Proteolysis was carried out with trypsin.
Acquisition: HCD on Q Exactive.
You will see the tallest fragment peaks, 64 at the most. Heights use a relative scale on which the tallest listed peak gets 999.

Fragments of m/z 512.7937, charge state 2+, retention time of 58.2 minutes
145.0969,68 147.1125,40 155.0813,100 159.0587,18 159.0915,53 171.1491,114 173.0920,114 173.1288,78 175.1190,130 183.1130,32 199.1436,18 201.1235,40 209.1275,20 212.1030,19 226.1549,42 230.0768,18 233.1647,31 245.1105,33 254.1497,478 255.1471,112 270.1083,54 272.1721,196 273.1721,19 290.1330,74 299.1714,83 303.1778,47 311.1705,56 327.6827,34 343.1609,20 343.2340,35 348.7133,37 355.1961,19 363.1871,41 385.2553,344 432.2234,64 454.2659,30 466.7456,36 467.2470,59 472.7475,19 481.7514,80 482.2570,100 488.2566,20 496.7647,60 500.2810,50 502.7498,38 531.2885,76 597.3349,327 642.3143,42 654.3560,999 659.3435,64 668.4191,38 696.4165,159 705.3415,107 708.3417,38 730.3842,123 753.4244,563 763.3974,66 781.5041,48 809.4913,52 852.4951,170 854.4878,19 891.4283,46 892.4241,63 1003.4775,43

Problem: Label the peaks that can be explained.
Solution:
175.12  y1 +R
272.17  y2 +P
385.26  y3 +I
500.28  y4 +D
597.33  y5 +P
299.17  y5(2+)
654.36  y6 +G
327.68  y6(2+)
852.50  y8 +VV
173.09  b2 +AT
255.15  y2-NH3
155.08  b2-H2O
254.15  b3-H2O
145.10  a2
171.15  internal VV-CO
173.13  internal TV-CO
183.11  internal TV-H2O
199.14  internal VV
201.12  internal TV
270.11  internal GPD

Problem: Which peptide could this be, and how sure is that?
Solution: ATVVGPDIPR (firm)

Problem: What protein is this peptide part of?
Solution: Protein RRP5 homolog (Pdcd11, D3ZNI3), residues 1211 to 1220.

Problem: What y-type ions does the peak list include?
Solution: y1, y2, y3, y4, y5, y6 and y8.

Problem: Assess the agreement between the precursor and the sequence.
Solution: Error in ppm: +1.5 (calculated m/z 512.7929).

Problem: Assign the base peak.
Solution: For m/z 654.3560, the assignment is y6: the last 6 residues (GPDIPR), charge 1+.